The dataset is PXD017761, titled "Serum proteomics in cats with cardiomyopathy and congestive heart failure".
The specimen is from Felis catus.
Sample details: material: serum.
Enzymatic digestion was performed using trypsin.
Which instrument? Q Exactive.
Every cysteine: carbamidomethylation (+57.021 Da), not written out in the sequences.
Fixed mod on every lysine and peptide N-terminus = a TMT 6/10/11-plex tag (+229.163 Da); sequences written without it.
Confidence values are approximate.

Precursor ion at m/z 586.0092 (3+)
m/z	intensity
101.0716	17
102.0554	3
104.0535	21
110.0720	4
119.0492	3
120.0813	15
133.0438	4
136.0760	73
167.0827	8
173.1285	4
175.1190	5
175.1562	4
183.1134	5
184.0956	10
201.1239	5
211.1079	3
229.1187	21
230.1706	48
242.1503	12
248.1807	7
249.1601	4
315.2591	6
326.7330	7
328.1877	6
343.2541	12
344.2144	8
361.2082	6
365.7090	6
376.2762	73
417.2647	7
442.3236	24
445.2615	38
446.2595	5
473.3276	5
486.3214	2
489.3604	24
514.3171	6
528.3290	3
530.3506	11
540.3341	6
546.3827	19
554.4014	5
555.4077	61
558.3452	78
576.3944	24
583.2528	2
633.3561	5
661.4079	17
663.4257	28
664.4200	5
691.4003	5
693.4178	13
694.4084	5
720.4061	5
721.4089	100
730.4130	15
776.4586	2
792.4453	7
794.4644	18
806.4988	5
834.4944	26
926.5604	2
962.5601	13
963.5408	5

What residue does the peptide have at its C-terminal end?
Lysine, K.

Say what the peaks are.
101.0716 Imm-Q, 104.0535 Imm-M, 136.0760 Imm-Y, 173.1285 SL-CO internal, 183.1134 SL-H2O internal, 201.1239 SL internal, 230.1706 intact tag, 242.1503 LQ internal, 344.2144 b1, 376.2762 y1, 417.2647 a2, 445.2615 b2, 489.3604 y2, 530.3506 a3, 540.3341 b3-H2O, 558.3452 b3, 576.3944 y3, 663.4257 y4, 693.4178 a4, 721.4089 b4, 776.4586 y5-H2O, 794.4644 y5, 806.4988 a5, 834.4944 b5, 962.5601 b6

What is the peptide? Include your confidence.
NTLYLQMSSLK (confidence 99%)

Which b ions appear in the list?
b1, b2, b3, b4, b5 and b6.

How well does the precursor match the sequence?
Error in ppm: +2.9 (calculated m/z 586.0075).